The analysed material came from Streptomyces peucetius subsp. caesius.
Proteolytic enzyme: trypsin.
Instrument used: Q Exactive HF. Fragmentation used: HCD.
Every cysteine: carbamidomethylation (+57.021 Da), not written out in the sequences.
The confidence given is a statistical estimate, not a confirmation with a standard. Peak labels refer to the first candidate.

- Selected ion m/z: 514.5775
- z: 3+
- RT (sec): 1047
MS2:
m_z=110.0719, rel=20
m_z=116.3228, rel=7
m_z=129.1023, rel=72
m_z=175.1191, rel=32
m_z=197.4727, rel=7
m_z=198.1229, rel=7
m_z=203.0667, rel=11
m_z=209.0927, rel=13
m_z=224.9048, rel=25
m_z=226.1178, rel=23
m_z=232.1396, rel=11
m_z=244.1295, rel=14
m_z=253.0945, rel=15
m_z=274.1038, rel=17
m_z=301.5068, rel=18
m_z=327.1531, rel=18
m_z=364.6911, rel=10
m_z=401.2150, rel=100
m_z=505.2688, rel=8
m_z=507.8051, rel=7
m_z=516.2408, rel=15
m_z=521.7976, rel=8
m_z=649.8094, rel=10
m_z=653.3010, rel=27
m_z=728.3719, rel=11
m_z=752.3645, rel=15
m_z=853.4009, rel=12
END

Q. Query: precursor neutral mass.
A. Mass (neutral) 1540.711 Da, computed as (m/z − 1.00728) × 3.

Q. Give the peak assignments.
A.
401.2150	y3
175.1191	y1
653.3010	y5
226.1178	b2-H2O
110.0719	Imm-H
327.1531	y5 2+
274.1038	int SDA
752.3645	y6
253.0945	int HD
516.2408	y4
244.1295	b2
203.0667	int SD
649.8094	y12 2+

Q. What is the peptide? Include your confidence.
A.
  DKSDAATTVHDPER, probability 99%

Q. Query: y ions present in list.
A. y1, y3, y4, y5, y6 and y12.

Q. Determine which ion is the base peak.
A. The peak at m/z 401.2150 belongs to y3, i.e. the last 3 residues (PER), charge 1+.

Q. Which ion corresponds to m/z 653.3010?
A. That's y5 at m/z 653.3010, in other words the last 5 residues (HDPER), charge 1+.

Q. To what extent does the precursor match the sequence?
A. Theoretical m/z = 514.5779, thus error = -0.7 ppm.